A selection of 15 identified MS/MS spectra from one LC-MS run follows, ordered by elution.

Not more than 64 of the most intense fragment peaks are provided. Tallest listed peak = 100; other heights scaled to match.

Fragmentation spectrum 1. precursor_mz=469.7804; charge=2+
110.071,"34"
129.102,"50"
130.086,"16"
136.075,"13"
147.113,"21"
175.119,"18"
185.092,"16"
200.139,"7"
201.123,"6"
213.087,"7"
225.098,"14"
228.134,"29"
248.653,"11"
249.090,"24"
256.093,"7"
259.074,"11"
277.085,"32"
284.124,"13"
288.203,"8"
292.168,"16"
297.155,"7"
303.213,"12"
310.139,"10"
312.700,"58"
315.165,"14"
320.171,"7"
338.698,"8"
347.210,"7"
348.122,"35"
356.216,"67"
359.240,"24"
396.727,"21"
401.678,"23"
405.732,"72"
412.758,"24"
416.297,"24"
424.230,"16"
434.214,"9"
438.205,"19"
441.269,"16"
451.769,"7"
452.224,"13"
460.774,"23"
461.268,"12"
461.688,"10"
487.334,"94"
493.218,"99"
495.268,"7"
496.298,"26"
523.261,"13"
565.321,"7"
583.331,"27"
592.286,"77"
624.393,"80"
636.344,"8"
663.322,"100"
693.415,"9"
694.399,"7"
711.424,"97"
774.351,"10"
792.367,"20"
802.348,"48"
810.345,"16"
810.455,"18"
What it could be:
* GGLSHALRK (99%)
Explained peaks: {"imm(H)": 110.07, "y1-H2O": 129.10, "y1-NH3": 130.09, "y1": 147.11, "a3": 200.14, "internal LS": 201.12, "internal SH": 225.10, "b3": 228.13, "b4-H2O": 297.16, "y2": 303.21, "y5++": 312.70, "b4": 315.17, "y6-H2O++": 347.21, "y6++": 356.22, "b8++": 396.73, "y7++": 412.76, "y3": 416.30, "a5": 424.23, "b5-H2O": 434.21, "y8++": 441.27, "b5": 452.22, "parent-H2O++": 460.77, "parent-NH3++": 461.27, "y4": 487.33, "a6": 495.27, "b6": 523.26, "y5": 624.39, "b7": 636.34, "y6-H2O": 693.42, "y6-NH3": 694.40, "y6": 711.42}
Another precursor seems to contribute: M[+15.9949]EAVGC[+57.0215]TR, 2+, precursor 470.20. Ions: y1 175.12, b2 277.09, b3 348.12, y4 493.22, y5 592.29, y6 663.32, y7 792.37

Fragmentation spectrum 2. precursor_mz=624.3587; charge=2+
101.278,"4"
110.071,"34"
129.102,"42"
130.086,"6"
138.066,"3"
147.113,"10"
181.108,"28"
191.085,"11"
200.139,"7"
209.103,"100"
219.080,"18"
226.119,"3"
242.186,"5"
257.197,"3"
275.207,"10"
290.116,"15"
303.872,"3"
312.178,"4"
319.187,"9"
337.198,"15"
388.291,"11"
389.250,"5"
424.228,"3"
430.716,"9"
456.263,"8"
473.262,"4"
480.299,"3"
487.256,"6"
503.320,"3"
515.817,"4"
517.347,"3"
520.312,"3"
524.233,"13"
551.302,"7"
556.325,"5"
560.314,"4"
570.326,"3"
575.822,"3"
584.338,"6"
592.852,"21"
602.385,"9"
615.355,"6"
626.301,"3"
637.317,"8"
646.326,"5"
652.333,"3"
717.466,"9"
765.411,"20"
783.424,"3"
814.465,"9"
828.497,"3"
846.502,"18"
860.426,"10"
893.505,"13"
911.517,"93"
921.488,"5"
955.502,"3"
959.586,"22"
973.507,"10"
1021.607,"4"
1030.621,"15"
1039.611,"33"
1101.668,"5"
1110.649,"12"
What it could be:
* HAKPPDVDLKK (99%)
Explained peaks: {"imm(H)": 110.07, "y1-H2O": 129.10, "y1-NH3": 130.09, "y1": 147.11, "a2": 181.11, "internal AK": 200.14, "b2": 209.10, "internal LK": 242.19, "y2-H2O": 257.20, "y2": 275.21, "b3-H2O": 319.19, "b3": 337.20, "y3": 388.29, "b8++": 430.72, "y8++": 456.26, "b9++": 487.26, "y4": 503.32, "y9++": 520.31, "internal PPDVD": 524.23, "b10++": 551.30, "y5": 602.39, "parent-H2O++": 615.36, "internal PPDVDL": 637.32, "b6": 646.33, "y7": 814.47, "b8": 860.43, "y8-H2O": 893.51, "y8": 911.52, "b9-H2O": 955.50, "b9": 973.51, "y9-H2O": 1021.61, "y9": 1039.61, "y10": 1110.65}

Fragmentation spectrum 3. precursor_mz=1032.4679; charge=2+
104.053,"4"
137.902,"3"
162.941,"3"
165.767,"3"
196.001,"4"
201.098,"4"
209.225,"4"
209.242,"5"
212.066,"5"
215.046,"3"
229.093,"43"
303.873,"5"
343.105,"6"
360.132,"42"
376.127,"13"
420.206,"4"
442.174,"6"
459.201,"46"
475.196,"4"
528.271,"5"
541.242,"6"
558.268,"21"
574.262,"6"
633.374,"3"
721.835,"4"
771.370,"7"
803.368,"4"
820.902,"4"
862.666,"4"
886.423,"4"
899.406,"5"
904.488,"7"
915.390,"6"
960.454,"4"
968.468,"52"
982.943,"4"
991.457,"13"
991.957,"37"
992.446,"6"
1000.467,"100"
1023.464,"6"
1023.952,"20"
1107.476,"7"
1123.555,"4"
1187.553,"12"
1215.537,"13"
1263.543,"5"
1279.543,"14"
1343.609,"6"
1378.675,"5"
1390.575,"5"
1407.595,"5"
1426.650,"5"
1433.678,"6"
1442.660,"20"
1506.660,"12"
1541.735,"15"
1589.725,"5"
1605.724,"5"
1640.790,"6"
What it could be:
* NNMVVVQGDKHQM[+15.9949]M[+15.9949]SEGK (90%)
Explained peaks: {"imm(M)": 104.05, "a2": 201.10, "b2-NH3": 212.07, "b2": 229.09, "b3-NH3": 343.11, "b3": 360.13, "y4": 420.21, "b4-NH3": 442.17, "b4": 459.20, "b5-NH3": 541.24, "b5": 558.27, "y14-CH4SO++": 771.37, "y14++": 803.37, "y8-CH4SO": 915.39, "parent-CH4SO++": 1000.47, "parent-H2O++": 1023.46, "parent-NH3++": 1023.95, "y9": 1107.48, "y11-CH4SO": 1215.54, "y11": 1279.54, "y12-NH3": 1390.58, "y12": 1407.60, "y13-CH4SO": 1442.66, "y13": 1506.66, "y14-CH4SO": 1541.74, "y14": 1605.72, "y15-CH4SO": 1640.79}

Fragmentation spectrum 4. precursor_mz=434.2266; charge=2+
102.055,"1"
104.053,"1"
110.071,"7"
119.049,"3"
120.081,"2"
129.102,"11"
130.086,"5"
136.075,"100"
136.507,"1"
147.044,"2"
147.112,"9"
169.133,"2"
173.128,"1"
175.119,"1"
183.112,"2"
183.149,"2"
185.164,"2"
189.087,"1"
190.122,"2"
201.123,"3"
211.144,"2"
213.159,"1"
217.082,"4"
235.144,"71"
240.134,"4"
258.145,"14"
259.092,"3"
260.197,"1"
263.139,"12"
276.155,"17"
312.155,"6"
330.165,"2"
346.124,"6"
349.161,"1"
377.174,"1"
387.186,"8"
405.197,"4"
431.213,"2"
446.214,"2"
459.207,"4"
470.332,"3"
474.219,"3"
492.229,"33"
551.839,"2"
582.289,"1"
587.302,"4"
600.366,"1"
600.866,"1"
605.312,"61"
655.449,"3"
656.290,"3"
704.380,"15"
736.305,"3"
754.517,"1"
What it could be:
* YVISEEK (99%)
Explained peaks: {"imm(E)": 102.06, "y1-H2O": 129.10, "y1-NH3": 130.09, "imm(Y)": 136.08, "y1": 147.11, "internal IS-CO": 173.13, "internal IS-H2O": 183.11, "internal VI-CO": 185.16, "internal SE-CO": 189.09, "internal IS": 201.12, "internal VI": 213.16, "internal SE": 217.08, "a2": 235.14, "y2-H2O": 258.15, "internal EE": 259.09, "b2": 263.14, "y2": 276.16, "internal ISE-H2O": 312.16, "internal ISE": 330.17, "internal SEE": 346.12, "y3-H2O": 387.19, "y3": 405.20, "internal ISEE": 459.21, "y4-H2O": 474.22, "y4": 492.23, "y5-H2O": 587.30, "y5": 605.31, "y6": 704.38}

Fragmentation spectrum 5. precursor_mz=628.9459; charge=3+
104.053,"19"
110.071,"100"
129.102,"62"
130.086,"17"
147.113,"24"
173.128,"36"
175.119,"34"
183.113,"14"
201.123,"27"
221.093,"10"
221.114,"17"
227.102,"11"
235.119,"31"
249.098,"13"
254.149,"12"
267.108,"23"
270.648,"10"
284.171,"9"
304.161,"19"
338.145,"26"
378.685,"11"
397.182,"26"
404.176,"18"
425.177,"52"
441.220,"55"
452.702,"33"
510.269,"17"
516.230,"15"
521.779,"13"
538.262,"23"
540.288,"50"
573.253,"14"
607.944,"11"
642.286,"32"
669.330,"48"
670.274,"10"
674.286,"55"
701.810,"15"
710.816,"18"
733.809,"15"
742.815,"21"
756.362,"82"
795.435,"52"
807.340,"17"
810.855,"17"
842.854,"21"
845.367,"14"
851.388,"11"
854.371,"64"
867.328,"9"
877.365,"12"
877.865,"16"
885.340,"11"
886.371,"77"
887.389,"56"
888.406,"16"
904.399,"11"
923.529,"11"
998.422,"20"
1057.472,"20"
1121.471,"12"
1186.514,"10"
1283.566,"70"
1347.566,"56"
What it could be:
* ISAEHPESM[+15.9949]MSEVHER (98%)
Explained peaks: {"imm(M)": 104.05, "imm(H)": 110.07, "a2": 173.13, "y1": 175.12, "b2-H2O": 183.11, "b2": 201.12, "y3++": 221.11, "internal PE": 227.10, "internal HP": 235.12, "internal EH-H2O": 249.10, "b3-H2O": 254.15, "internal EH": 267.11, "y4++": 270.65, "y2": 304.16, "internal AEH": 338.15, "y6++": 378.69, "internal SAEH": 425.18, "y3": 441.22, "a5": 510.27, "b5": 538.26, "y4": 540.29, "y11-CH4SO++": 642.29, "y5": 669.33, "y11++": 674.29, "y12-CH4SO++": 710.82, "y12-H2O++": 733.81, "y12++": 742.82, "y6": 756.36, "y13++": 807.34, "y14-CH4SO++": 810.86, "y14++": 842.85, "b8": 851.39, "y15-CH4SO++": 854.37, "y15-H2O++": 877.37, "y15-NH3++": 877.87, "y15++": 886.37, "b9": 998.42, "y9-CH4SO": 1057.47, "y9": 1121.47, "y10-CH4SO": 1186.51, "y11-CH4SO": 1283.57, "y11": 1347.57}

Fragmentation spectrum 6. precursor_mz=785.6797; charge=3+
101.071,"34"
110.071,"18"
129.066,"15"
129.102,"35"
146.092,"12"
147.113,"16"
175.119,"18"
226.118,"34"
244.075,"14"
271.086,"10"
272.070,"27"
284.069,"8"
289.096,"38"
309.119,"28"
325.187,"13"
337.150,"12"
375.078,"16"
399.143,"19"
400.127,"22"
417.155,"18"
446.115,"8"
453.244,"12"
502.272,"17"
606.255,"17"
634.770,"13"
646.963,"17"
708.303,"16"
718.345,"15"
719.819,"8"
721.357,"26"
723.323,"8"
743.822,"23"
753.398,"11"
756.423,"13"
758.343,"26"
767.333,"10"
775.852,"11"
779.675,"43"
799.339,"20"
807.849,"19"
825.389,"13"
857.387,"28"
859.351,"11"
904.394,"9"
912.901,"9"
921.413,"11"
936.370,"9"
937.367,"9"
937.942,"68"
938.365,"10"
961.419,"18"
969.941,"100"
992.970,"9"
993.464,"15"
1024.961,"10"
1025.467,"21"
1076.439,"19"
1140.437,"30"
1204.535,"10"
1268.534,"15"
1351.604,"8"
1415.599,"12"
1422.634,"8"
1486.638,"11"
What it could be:
* QC[+57.0215]QPQVQAFKDC[+57.0215]M[+15.9949]SEQQAR (99%)
Explained peaks: {"a1": 101.07, "y1": 175.12, "internal QP": 226.12, "b2-H2O": 271.09, "b2-NH3": 272.07, "b2": 289.10, "internal PQV": 325.19, "b3-H2O": 399.14, "b3-NH3": 400.13, "b3": 417.16, "internal QPQV": 453.24, "y4": 502.27, "y10++": 634.77, "y16+++": 646.96, "y11++": 708.30, "y6": 718.35, "b6-H2O": 723.32, "y12++": 743.82, "y13-CH4SO++": 775.85, "parent-H2O+++": 779.68, "y13-NH3++": 799.34, "y13++": 807.85, "y14-CH4SO++": 825.39, "y14++": 857.39, "y15-NH3++": 912.90, "y15++": 921.41, "y16-CH4SO++": 937.94, "y16-NH3++": 961.42, "y16++": 969.94, "y17-H2O++": 1024.96, "y17-H2O++ 13C": 1025.47, "y9-CH4SO": 1076.44, "y9": 1140.44, "y10-CH4SO": 1204.54, "y10": 1268.53, "y11-CH4SO": 1351.60, "y11": 1415.60, "y12-CH4SO": 1422.63, "y12": 1486.64}

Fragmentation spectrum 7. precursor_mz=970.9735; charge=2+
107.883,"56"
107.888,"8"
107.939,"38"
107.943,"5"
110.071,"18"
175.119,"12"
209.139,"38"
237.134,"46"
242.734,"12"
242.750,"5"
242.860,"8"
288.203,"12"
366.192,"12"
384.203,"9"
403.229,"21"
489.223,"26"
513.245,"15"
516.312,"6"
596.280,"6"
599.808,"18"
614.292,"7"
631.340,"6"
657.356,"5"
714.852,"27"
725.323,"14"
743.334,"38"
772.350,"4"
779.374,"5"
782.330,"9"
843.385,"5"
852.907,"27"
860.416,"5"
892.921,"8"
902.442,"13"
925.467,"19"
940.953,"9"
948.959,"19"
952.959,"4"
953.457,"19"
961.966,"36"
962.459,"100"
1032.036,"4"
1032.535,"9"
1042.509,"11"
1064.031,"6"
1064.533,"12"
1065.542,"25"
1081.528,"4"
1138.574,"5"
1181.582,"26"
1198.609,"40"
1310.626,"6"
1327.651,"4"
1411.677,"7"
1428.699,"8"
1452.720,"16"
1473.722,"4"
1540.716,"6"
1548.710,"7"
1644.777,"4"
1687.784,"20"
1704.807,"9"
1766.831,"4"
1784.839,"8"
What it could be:
* HVFETEPLQASGRPC[+57.0215]GR (99%)
Explained peaks: {"imm(H)": 110.07, "y1": 175.12, "a2": 209.14, "b2": 237.13, "b3-H2O": 366.19, "b3": 384.20, "y4": 489.22, "b4": 513.25, "b5-H2O": 596.28, "y11++": 599.81, "b5": 614.29, "y13++": 714.85, "b6-H2O": 725.32, "b6": 743.33, "y7-NH3": 772.35, "y14++": 779.37, "y8-NH3": 843.39, "y15++": 852.91, "y8": 860.42, "y16++": 902.44, "parent-H2O++": 961.97, "parent-NH3++": 962.46, "b9": 1081.53, "y11-NH3": 1181.58, "y11": 1198.61, "y12-NH3": 1310.63, "y12": 1327.65, "y13-NH3": 1411.68, "y13": 1428.70, "b13": 1452.72, "y14-NH3": 1540.72, "y15-NH3": 1687.78, "y15": 1704.81, "b16": 1766.83}

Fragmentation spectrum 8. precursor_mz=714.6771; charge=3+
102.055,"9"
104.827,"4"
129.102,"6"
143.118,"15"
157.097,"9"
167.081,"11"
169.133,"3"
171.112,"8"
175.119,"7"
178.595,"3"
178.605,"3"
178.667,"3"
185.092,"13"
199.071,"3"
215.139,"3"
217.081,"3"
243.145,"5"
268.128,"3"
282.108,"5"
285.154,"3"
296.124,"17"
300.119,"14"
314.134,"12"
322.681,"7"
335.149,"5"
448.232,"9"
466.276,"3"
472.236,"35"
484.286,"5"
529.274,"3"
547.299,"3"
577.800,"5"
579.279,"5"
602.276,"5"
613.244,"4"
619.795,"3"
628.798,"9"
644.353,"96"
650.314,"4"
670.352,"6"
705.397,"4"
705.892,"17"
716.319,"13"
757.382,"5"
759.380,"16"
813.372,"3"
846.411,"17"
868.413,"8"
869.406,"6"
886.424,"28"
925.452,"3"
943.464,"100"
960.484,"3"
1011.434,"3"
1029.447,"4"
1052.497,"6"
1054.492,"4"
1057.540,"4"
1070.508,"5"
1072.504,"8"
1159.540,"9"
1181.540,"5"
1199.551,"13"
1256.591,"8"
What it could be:
* AVNKAGESEPSEPSDPVLC[+57.0215]R (99%)
Explained peaks: {"imm(E)": 102.06, "a2": 143.12, "internal PS-CO": 157.10, "internal PS-H2O": 167.08, "b2": 171.11, "y1": 175.12, "internal PS": 185.09, "internal ES-H2O": 199.07, "internal ES": 217.08, "internal NK": 243.15, "b3-NH3": 268.13, "internal PSD-H2O": 282.11, "b3": 285.15, "internal SEP-H2O": 296.12, "internal PSD": 300.12, "internal SEP": 314.13, "y5++": 322.68, "y2": 335.15, "y3": 448.23, "b5-H2O": 466.28, "y8++": 472.24, "b5": 484.29, "y4": 547.30, "internal PSEPSD": 613.24, "y11-H2O++": 619.80, "y11++": 628.80, "y5": 644.35, "b7": 670.35, "b8": 757.38, "y6": 759.38, "y7": 846.41, "b9-H2O": 868.41, "b9-NH3": 869.41, "b9": 886.42, "y8-H2O": 925.45, "y8": 943.46, "b11-H2O": 1052.50, "y9-H2O": 1054.49, "b11": 1070.51, "y9": 1072.50, "y10": 1159.54, "b12-H2O": 1181.54, "b12": 1199.55, "y11": 1256.59}

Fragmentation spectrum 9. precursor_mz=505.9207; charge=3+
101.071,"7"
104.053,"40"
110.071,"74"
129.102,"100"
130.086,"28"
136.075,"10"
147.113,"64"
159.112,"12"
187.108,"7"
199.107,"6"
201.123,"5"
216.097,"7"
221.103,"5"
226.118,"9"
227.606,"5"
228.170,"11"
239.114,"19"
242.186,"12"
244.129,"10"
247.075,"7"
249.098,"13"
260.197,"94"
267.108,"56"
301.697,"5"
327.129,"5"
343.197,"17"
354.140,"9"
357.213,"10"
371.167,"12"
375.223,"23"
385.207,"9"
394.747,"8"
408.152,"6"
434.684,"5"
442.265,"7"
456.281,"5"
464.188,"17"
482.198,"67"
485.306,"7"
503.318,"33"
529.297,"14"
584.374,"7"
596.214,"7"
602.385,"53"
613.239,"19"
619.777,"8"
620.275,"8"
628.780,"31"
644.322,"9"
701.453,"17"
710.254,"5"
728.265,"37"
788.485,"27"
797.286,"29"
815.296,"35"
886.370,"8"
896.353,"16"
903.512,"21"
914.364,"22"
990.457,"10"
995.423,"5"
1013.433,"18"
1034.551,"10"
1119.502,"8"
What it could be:
* HESQMDSVVKDLK (99%)
Explained peaks: {"imm(Q)": 101.07, "imm(M)": 104.05, "imm(H)": 110.07, "y1-H2O": 129.10, "y1-NH3": 130.09, "y1": 147.11, "internal SV-CO": 159.11, "internal SV": 187.11, "internal SQ": 216.10, "internal VK": 228.17, "a2": 239.11, "y2-H2O": 242.19, "internal KD": 244.13, "internal MD": 247.08, "b2-H2O": 249.10, "y2": 260.20, "b2": 267.11, "y5++": 301.70, "internal VKD": 343.20, "b3": 354.14, "y3-H2O": 357.21, "y3": 375.22, "y7++": 394.75, "b7++": 408.15, "internal VVKD": 442.27, "internal VKDL": 456.28, "b4-H2O": 464.19, "b4": 482.20, "y4-H2O": 485.31, "y4": 503.32, "y5-H2O": 584.37, "b5-NH3": 596.21, "y5": 602.39, "b5": 613.24, "b11-H2O++": 619.78, "b11-H2O++ 13C": 620.28, "b11++": 628.78, "y6": 701.45, "b6-H2O": 710.25, "b6": 728.27, "y7": 788.49, "b7-H2O": 797.29, "b7": 815.30, "a8": 886.37, "b8-H2O": 896.35, "y8": 903.51, "b8": 914.36, "b9-H2O": 995.42, "b9": 1013.43, "y9": 1034.55}

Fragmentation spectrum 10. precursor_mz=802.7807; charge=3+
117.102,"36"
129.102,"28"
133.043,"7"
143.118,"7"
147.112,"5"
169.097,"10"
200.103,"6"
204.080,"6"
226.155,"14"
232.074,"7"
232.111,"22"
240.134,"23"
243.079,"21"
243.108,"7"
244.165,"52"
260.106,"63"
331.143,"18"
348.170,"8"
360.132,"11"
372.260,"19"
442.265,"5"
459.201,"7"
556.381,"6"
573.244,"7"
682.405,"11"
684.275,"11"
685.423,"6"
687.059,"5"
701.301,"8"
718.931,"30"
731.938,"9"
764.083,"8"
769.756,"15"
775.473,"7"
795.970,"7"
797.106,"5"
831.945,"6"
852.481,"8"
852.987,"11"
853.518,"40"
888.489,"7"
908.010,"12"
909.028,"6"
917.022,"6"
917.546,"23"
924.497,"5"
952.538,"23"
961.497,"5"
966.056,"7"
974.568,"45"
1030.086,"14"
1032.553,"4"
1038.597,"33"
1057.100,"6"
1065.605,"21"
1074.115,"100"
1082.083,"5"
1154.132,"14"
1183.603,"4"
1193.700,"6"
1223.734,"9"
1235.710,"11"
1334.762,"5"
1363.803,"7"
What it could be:
* VC[+57.0215]AQNQVGIGRPAELKEAIKPK (99%)
Explained peaks: {"y1-H2O": 129.10, "imm(C(cam))": 133.04, "y1": 147.11, "internal PA": 169.10, "internal AQ": 200.10, "internal C[+57.0215]A-CO": 204.08, "y2-H2O": 226.16, "internal C[+57.0215]A": 232.07, "a2": 232.11, "internal QN": 243.11, "y2": 244.17, "b2": 260.11, "b3": 331.14, "internal C[+57.0215]AQ": 360.13, "y3": 372.26, "internal AELK": 442.27, "b4": 459.20, "y5": 556.38, "b5": 573.24, "b6-NH3": 684.28, "y6": 685.42, "b6": 701.30, "y13++": 718.93, "y21+++": 769.76, "y14++": 775.47, "parent-NH3+++": 797.11, "y16++": 853.52, "y17-NH3++": 909.03, "y17++": 917.55, "b18++": 961.50, "y18-NH3++": 966.06, "y18++": 974.57, "y19-NH3++": 1030.09, "y19++": 1038.60, "y20-NH3++": 1065.61, "y20++": 1074.12, "b20++": 1082.08, "y21++": 1154.13, "b11": 1183.60, "y11": 1223.73}

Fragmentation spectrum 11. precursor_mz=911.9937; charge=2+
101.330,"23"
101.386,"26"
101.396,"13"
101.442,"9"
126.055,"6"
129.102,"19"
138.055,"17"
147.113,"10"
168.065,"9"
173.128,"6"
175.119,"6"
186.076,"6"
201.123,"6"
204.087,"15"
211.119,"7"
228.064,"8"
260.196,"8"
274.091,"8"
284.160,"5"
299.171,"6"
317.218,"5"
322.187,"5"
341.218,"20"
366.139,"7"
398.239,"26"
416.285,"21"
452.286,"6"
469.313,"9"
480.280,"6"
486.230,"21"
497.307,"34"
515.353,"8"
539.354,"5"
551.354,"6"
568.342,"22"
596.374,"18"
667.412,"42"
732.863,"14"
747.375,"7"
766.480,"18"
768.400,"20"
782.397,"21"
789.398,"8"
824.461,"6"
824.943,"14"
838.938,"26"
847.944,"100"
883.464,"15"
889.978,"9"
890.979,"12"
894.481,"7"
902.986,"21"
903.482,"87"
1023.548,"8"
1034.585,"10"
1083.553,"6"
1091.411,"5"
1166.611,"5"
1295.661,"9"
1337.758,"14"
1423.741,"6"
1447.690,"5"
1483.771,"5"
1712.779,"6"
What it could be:
* AREEFRPTIYSNVIK (90%)
Explained peaks: {"y1-H2O": 129.10, "y1": 147.11, "b2-NH3": 211.12, "y2": 260.20, "b4": 486.23, "b12++": 732.86, "b13++": 782.40, "b6": 789.40, "b14++": 838.94, "parent-H2O++": 902.99, "parent-NH3++": 903.48, "y9": 1034.59, "b9-NH3": 1083.55, "y11": 1337.76, "b12-NH3": 1447.69}

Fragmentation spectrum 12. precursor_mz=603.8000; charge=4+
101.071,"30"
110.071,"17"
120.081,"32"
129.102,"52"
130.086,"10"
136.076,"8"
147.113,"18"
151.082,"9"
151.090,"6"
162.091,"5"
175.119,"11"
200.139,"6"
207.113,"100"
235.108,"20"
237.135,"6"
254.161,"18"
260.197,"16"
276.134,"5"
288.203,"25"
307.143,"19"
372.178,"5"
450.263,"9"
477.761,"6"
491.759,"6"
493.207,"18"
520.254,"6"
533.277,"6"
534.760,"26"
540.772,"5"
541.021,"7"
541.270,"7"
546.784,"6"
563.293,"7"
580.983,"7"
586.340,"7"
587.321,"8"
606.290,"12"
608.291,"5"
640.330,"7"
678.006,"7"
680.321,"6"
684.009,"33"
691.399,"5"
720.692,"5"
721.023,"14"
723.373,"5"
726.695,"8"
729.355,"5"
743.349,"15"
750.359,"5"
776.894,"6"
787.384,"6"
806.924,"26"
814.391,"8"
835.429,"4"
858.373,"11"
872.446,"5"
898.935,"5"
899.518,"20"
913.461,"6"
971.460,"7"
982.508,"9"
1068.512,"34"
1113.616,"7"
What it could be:
* SFQPRPPDKGSFPLDHLGEC[+57.0215]K (99%)
Explained peaks: {"imm(Q)": 101.07, "imm(H)": 110.07, "imm(F)": 120.08, "y1-H2O": 129.10, "y1-NH3": 130.09, "y1": 147.11, "a2": 207.11, "b2": 235.11, "internal PR": 254.16, "internal FQ": 276.13, "y2": 307.14, "y6++": 372.18, "y4": 493.21, "y9++": 534.76, "b10-H2O++": 546.78, "internal PRPPD": 563.29, "y5": 606.29, "y10++": 608.29, "y12++": 680.32, "y18+++": 684.01, "y19+++": 726.70, "y6": 743.35, "y7": 858.37, "y16++": 898.94, "y8": 971.46, "y9": 1068.51}

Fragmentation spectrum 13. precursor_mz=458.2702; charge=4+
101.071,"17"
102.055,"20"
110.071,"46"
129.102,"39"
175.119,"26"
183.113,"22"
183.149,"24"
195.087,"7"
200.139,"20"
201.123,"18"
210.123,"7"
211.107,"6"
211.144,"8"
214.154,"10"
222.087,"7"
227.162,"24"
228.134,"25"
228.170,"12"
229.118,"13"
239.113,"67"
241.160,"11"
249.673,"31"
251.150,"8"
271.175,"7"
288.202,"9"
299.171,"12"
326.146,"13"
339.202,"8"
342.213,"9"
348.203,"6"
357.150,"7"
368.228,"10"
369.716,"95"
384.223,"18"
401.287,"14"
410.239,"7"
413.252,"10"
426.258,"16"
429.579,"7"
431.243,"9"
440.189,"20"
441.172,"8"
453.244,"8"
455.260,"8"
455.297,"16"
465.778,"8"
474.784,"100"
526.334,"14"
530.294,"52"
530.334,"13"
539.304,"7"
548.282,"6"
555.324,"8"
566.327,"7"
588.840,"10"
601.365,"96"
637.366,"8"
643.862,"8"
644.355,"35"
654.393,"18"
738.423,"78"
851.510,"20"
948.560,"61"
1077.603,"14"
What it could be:
* VKNLAQVEPLHAEILR (99%)
Explained peaks: {"imm(Q)": 101.07, "imm(E)": 102.06, "imm(H)": 110.07, "y1": 175.12, "internal NL-CO": 200.14, "internal VE-CO": 201.12, "internal VE-H2O": 211.11, "b2-NH3": 211.14, "internal NL": 228.13, "b2": 228.17, "internal VE": 229.12, "internal LH": 251.15, "y2-NH3": 271.18, "y2": 288.20, "internal NLA": 299.17, "b3": 342.21, "internal PLH": 348.20, "b7-H2O++": 368.23, "y6++": 369.72, "y3": 401.29, "y7++": 426.26, "b4": 455.30, "y8-H2O++": 465.78, "y8++": 474.78, "b5": 526.33, "y9-H2O++": 530.29, "y4": 530.33, "y9++": 539.30, "internal PLHAE": 548.28, "y10++": 588.84, "y5": 601.37, "b6-NH3": 637.37, "y11-H2O++": 643.86, "y11-NH3++": 644.36, "b6": 654.39, "y6": 738.42, "y7": 851.51, "y8": 948.56, "y9": 1077.60}

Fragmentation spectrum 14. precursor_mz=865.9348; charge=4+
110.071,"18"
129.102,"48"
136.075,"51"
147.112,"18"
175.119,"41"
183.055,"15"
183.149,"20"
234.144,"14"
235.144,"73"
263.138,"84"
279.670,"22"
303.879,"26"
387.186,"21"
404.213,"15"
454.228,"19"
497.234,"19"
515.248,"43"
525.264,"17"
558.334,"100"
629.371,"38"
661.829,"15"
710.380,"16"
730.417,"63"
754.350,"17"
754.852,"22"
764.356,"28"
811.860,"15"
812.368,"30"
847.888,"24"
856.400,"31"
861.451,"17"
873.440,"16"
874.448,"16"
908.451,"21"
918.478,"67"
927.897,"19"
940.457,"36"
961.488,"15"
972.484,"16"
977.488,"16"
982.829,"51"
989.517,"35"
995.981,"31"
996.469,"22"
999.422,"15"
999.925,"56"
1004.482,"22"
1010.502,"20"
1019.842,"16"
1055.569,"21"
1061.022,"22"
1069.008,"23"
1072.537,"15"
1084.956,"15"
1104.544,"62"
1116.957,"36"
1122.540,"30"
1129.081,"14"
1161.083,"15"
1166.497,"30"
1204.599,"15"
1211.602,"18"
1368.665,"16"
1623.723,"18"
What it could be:
* LGTDQPLDQATISLQM[+15.9949]GTNKGASQAGMTAPGTKR (99%)
Explained peaks: {"y1": 175.12, "y5++": 279.67, "b4": 387.19, "internal DQPL": 454.23, "b5-H2O": 497.23, "b5": 515.25, "internal PLDQA": 525.26, "y5": 558.33, "y6": 629.37, "y7": 730.42, "y8": 861.45, "y26+++": 874.45, "y19-CH4SO++": 908.45, "y9": 918.48, "y19++": 940.46, "y10-NH3": 972.48, "y29+++": 982.83, "y10": 989.52, "y20-NH3++": 995.98, "y20++": 1004.48, "y21++": 1061.02, "y22-CH4SO++": 1072.54, "y22++": 1104.54, "b11-H2O": 1122.54, "y23-CH4SO++": 1129.08, "y23++": 1161.08, "y12": 1204.60, "y24++": 1211.60, "y27++": 1368.67}

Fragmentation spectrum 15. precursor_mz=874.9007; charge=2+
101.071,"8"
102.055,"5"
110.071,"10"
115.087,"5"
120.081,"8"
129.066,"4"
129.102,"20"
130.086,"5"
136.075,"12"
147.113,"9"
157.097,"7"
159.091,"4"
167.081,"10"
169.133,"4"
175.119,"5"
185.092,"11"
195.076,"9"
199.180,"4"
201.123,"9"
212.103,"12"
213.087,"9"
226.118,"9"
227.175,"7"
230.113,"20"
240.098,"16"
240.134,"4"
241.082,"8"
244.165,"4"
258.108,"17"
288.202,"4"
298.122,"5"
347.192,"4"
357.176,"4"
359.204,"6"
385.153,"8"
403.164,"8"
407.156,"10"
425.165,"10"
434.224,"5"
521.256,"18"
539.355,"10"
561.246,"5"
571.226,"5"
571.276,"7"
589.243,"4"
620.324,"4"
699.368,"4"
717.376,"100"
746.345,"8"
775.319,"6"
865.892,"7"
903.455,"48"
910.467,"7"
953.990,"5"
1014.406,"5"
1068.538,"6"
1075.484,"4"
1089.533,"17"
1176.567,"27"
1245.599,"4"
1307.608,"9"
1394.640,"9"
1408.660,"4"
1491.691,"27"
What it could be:
* QEPSMSWWPVSSAEK (99%)
Explained peaks: {"a1": 101.07, "imm(E)": 102.06, "y1-H2O": 129.10, "y1-NH3": 130.09, "y1": 147.11, "internal PS-CO": 157.10, "imm(W)": 159.09, "internal PS-H2O": 167.08, "internal PS": 185.09, "a2": 230.11, "b2-H2O": 240.10, "b2-NH3": 241.08, "b2": 258.11, "y3": 347.19, "internal PSMS": 403.16, "b4-NH3": 425.17, "y4": 434.22, "y5": 521.26, "internal PVSSAE": 571.28, "internal PSMSW": 589.24, "y6": 620.32, "y7-H2O": 699.37, "y7": 717.38, "y13++": 746.35, "internal PSMSWW": 775.32, "parent-H2O++": 865.89, "y8": 903.46, "b8-H2O": 1014.41, "y9": 1089.53, "y10": 1176.57, "y11": 1307.61, "y12": 1394.64, "y13": 1491.69}

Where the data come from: Sample: Homo sapiens. Recorded for this sample: material: right atrium biopsy; clinical group: mitral valve regurgitation; fraction: 11. Proteins were subjected to digestion with trypsin. These are HCD spectra acquired on Q Exactive.